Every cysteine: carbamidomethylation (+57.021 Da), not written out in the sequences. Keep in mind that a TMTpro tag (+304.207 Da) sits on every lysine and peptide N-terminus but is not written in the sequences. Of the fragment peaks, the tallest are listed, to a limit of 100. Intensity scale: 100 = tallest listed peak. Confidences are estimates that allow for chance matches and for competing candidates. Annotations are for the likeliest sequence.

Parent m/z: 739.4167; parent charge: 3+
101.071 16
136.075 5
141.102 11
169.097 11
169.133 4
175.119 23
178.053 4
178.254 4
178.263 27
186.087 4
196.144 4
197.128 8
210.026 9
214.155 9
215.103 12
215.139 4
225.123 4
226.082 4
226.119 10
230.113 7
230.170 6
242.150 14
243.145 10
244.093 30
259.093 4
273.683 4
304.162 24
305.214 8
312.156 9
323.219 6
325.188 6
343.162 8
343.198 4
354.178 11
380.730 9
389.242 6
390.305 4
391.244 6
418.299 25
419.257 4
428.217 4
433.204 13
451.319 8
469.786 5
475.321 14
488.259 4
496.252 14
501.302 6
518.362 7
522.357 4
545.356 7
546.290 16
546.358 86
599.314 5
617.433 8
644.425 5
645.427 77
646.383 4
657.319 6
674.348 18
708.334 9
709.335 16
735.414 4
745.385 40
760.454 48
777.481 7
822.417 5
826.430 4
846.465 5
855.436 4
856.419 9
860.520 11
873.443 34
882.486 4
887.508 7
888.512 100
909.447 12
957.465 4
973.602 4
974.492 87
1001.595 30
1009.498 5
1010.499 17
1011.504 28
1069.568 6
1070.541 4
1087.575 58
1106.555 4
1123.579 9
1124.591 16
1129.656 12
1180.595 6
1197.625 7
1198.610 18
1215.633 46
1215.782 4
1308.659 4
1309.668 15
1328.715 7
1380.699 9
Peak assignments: y1 +R at 175.119 | y2 +E at 304.162 | y3 +E at 433.204 | y4 +L at 546.290 | y5 +Q at 674.348 | y6 +A at 745.385 | y7 +Q at 873.443 | y8 +T at 974.492 | y9 +L at 1087.575 | y10 +Q at 1215.633 | y11 +I at 1328.715 | b1 +I at 418.299 | b2 +G at 475.321 | b3 +A at 546.358 | b4 +V at 645.427 | b5 +D at 760.454 | b6 +Q at 888.512 | b7 +I at 1001.595 | b8 +Q at 1129.656 | y5-17 at 657.319 | y7-18 at 855.436 | y7-17 at 856.419 | y7-18^2+ at 428.217 | y8-17 at 957.465 | y9-18 at 1069.568 | y9-17 at 1070.541 | y10-18 at 1197.625 | y10-17 at 1198.610 | y10-18^2+ at 599.314 | a1 at 390.305 | a3 at 518.362 | a4 at 617.433 | a6 at 860.520 | a7 at 973.602 | internal-LT-18 at 197.128 | internal-QI-28 at 214.155 | internal-VD at 215.103 | internal-LT at 215.139 | internal-TQ at 230.113 | internal-QI at 242.150 | internal-DQ at 244.093 | internal-EE at 259.093 | internal-QLT-18 at 325.188 | internal-VDQ at 343.162 | internal-QLT at 343.198 | immonium Q at 101.071 | cleaved tag at 305.214
Call: IGAVDQIQLTQAQLEER
Confidence in the match: firm, 99%
Error: +6.7 ppm
Explained intensity: 70%
Bond coverage: 16 of 16
Protein: Caveolae-associated protein 1 (Cavin1, O54724)
Location: 64-80
Species: Mus musculus
Measured neutral mass: 2215.228 Da
Termini: one end was not made by the enzyme
Order not fixed by the main ion series: none

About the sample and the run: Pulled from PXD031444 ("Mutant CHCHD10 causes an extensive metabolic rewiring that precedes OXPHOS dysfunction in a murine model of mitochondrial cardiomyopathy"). The sample is from Mus musculus. Conditions of this sample: material: heart. The digesting enzyme was trypsin. MS2 spectra: HCD, acquired on Orbitrap Fusion Lumos.